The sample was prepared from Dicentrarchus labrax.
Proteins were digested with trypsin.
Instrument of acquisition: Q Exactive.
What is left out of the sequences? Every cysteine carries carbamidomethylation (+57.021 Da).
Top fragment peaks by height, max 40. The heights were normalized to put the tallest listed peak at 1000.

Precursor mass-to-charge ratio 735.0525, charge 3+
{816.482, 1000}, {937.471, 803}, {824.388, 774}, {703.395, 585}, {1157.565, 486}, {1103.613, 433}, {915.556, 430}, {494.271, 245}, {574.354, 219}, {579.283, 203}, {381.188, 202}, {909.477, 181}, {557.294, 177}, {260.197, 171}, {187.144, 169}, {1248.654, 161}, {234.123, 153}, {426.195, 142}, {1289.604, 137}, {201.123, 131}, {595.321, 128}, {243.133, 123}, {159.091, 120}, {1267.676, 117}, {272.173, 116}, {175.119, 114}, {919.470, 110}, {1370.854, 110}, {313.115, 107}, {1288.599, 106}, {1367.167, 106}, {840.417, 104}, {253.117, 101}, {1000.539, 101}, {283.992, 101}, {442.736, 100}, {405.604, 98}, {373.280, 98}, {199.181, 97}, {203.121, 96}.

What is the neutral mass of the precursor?
Neutral mass: 2202.136 Da; formula: (m/z − 1.00728) × 3.

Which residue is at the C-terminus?
K = lysine.

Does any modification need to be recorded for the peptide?
Negative.

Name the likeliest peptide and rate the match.
VGSHITGGDIYGMVLENSLIK
Reliability: confident

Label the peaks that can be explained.
816.48 y7
937.47 b10
824.39 b9
703.40 y6
1157.57 b12
1103.61 y10
915.56 y8
494.27 b5
574.35 y5
579.28 b12^2
381.19 b4
909.48 a10
260.20 y2
187.14 y3^2
1248.65 y11-H2O
1289.60 b13 isotope
201.12 int(SL)
595.32 b6
243.13 int(LE)
919.47 b10-H2O
1288.60 b13
373.28 y3

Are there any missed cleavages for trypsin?
No.